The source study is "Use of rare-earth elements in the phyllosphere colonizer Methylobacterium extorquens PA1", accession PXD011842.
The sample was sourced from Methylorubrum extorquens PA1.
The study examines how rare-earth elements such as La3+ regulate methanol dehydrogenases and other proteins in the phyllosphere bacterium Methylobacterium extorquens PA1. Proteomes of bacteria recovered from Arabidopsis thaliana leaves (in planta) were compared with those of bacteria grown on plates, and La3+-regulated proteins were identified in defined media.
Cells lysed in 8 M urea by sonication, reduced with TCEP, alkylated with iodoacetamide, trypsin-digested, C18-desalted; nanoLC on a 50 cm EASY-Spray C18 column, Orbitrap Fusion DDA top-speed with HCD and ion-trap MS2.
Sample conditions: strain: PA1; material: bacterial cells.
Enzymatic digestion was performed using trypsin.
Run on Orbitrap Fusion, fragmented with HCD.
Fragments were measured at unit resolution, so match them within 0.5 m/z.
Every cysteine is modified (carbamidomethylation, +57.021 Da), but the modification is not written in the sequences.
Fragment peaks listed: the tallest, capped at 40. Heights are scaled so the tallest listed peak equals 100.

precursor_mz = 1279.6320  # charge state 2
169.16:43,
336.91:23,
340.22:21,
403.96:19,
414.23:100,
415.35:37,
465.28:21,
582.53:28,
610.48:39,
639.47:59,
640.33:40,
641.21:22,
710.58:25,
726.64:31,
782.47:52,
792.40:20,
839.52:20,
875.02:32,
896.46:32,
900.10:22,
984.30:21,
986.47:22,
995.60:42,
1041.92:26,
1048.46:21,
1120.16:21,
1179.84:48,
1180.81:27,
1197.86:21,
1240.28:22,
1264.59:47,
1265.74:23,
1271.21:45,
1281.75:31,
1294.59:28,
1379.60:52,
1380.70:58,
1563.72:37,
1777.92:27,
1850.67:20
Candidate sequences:
* (pyro)-QGLATRGDYFGDDALVGEAGPAPAVK [high]
Modified residues: cyclisation to pyroglutamate on the N-terminus | Molecular formula: C113H172N30O38 | Error: +1.8 ppm | Bonds covered: 12 of 25 | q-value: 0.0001 | Measured neutral mass: 2557.249 Da | Order not shown by the fragments: Q1-G2, L3-R6, G7-D8, Y9-D12, A14-L15, P21-A22, P23-K26
Annotated peaks:
- y4, 414.23
- y6, 582.53
- y7, 639.47
- y8, 710.58
- y9, 839.52
- y10, 896.46
- y11, 995.60
- y13, 1179.84
- y14, 1294.59
- b2, 169.16
- b6, 610.48
- b8, 782.47
- b12, 1264.59
- b13, 1379.60
- b15, 1563.72
- b25-H2O++, 1197.86
- y4 isotope, 415.35
- y13 isotope, 1180.81
- b12 isotope, 1265.74